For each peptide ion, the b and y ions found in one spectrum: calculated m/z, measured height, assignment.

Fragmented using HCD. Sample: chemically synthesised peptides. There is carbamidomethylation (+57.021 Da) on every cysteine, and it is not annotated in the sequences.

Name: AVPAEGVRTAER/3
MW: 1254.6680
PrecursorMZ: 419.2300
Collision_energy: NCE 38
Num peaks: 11
171.113 11 b2
175.119 34 y1
304.162 2 y2
375.199 5 y3
394.722 37 y7^2
459.244 26 y8^2
476.246 14 y4
476.764 2 b10^2
494.762 100 y9^2
543.289 61 y10^2
632.347 3 y5

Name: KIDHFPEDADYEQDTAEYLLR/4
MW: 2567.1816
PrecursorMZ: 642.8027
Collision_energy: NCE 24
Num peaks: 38
175.119 15 y1
282.679 5 y4^2
288.203 22 y2
321.174 1 b5^2
357.213 2 b3
382.719 6 y6^2
401.287 29 y3
433.243 6 y7^2
434.222 4 b7^2
444.535 2 b11^3
487.549 6 b12^3
490.756 1 y8^2
491.735 5 b8^2
494.272 5 b4
527.254 10 b9^2
530.235 5 b13^3
554.785 6 y9^2
564.350 73 y4
568.578 11 b14^3
584.767 71 b10^2
602.260 14 b15^3
641.341 21 b5
666.299 89 b11^2
693.393 100 y5
730.820 91 b12^2
738.393 2 b6
764.430 83 y6
794.849 26 b13^2
852.363 49 b14^2
865.478 36 y7
902.887 18 b15^2
938.405 14 b16^2
980.505 40 y8
1002.927 16 b17^2
1053.500 2 b9
1084.458 4 b18^2
1108.563 8 y9
1168.527 8 b10

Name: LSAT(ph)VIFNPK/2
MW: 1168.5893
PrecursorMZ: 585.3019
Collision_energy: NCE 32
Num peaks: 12
147.113 15 y1
201.123 34 b2
244.166 54 y2
272.160 4 b3
358.208 25 y3
505.277 53 y4
552.243 4 b5
618.361 100 y5
717.429 39 y6
898.443 9 y7
969.481 8 y8
1056.513 12 y9

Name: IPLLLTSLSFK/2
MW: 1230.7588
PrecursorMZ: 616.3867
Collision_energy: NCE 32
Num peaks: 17
147.113 10 y1
211.144 73 b2
294.181 9 y2
324.228 44 b3
381.213 15 y3
437.312 17 b4
494.297 6 y4
550.396 2 b5
559.845 100 y10^2
581.329 14 y5
651.444 1 b6
682.377 38 y6
738.476 2 b7
795.461 57 y7
908.545 79 y8
1021.629 48 y9
1118.682 24 y10

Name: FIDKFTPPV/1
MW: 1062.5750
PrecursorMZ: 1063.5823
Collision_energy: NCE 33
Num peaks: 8
215.139 44 y2
261.160 14 b2
312.192 100 y3
376.187 15 b3
413.239 5 y4
504.282 12 b4
651.350 35 b5
752.398 46 b6

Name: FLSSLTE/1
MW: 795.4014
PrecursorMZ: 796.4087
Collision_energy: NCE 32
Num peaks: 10
148.060 7 y1
249.108 69 y2
261.160 100 b2
348.192 32 b3
362.192 9 y3
435.224 23 b4
449.224 3 y4
536.256 6 y5
548.308 7 b5
649.356 6 b6

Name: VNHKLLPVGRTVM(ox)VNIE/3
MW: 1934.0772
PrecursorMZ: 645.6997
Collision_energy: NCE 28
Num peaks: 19
148.060 30 y1
214.119 4 b2
261.145 24 y2
351.178 6 b3
353.224 8 b6^2
375.187 2 y3
401.750 3 b7^2
451.285 6 b8^2
479.272 6 b4
557.846 1 b10^2
592.357 8 b5
608.370 1 b11^2
657.904 8 b12^2
705.441 17 b6
731.422 36 b13^2
780.956 28 b14^2
837.977 100 b15^2
894.519 19 b16^2
901.562 1 b8

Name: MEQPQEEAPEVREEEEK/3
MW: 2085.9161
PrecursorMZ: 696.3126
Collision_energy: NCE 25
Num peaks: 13
261.090 12 b2
276.155 2 y2
389.149 19 b3
459.730 1 y7^2
572.778 4 y9^2
608.296 6 y10^2
672.818 5 y11^2
737.339 5 y12^2
801.368 3 y13^2
849.894 100 y14^2
913.924 10 y15^2
978.445 4 y16^2
1144.548 2 y9

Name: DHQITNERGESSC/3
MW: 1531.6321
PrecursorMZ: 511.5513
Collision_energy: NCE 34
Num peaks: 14
179.048 100 y1
253.093 87 b2
266.081 14 y2
298.145 2 b5^2
353.113 1 y3
381.152 37 b3
494.236 9 b4
497.739 2 b8^2
526.249 2 b9^2
590.771 12 b10^2
595.283 1 b5
634.287 10 b11^2
677.803 4 b12^2
938.363 1 y8

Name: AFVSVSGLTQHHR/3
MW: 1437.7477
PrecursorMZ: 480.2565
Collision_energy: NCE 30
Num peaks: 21
175.119 15 y1
219.113 56 b2
312.178 18 y2
318.181 6 b3
339.675 4 y5^2
396.217 3 y6^2
405.213 3 b4
424.728 15 y7^2
449.237 14 y3
468.244 66 y8^2
517.778 37 y9^2
561.294 100 y10^2
577.295 13 y4
610.828 68 y11^2
678.343 31 y5
684.363 4 y12^2
791.427 7 y6
848.449 19 y7
935.481 49 y8
1034.549 6 y9
1121.581 3 y10